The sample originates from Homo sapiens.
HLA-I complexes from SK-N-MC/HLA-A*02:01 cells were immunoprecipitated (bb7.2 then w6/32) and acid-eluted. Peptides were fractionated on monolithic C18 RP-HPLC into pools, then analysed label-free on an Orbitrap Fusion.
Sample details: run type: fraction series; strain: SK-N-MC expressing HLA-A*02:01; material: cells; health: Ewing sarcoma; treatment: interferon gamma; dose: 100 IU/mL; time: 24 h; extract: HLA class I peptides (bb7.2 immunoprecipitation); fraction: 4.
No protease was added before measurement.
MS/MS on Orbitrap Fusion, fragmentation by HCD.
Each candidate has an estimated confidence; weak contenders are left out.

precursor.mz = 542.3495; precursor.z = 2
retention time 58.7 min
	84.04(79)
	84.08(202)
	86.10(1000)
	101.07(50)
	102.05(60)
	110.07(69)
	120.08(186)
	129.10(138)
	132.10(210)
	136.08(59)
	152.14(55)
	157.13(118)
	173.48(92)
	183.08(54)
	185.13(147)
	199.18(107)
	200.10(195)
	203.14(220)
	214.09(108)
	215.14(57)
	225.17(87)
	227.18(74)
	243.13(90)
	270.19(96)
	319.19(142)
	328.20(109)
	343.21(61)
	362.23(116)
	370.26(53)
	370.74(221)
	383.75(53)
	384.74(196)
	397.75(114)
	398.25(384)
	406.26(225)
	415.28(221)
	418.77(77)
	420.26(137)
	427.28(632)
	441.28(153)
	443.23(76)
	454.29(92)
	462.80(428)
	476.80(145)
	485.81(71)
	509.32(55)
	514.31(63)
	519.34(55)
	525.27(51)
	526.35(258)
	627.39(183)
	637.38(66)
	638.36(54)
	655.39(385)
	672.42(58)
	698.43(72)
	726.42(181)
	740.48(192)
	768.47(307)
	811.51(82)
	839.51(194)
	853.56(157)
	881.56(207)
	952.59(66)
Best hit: RLQKELLAL (99%)
PTMs: none
Elemental formula: C49H90N14O13
Explained intensity: 55%
Cleavages seen: 7 of 8
Source protein: Ubiquitin-conjugating enzyme E2 W (UBE2W, Q96B02)
Neutral mass: 1082.684 Da
Peak identities: immonium E-H2O (84.04), immonium K-NH3 (84.08), immonium L/I (86.10), immonium Q (101.07), immonium E (102.05), y1 (132.10), y2-H2O (185.13), internal LL-CO (199.18), y2 (203.14), internal EL-CO (215.14), internal LL (227.18), internal EL (243.13), b2 (270.19), b5-H2O++ (319.19), b5++ (328.20), a3 (370.26), b6++ (384.74), b3 (398.25), b7++ (441.28), b8++ (476.80), b4-NH3 (509.32), b4 (526.35), a5 (627.39), b5-H2O (637.38), b5-NH3 (638.36), b5 (655.39), a6 (740.48), b6 (768.47), a7 (853.56), b7 (881.56), b8 (952.59)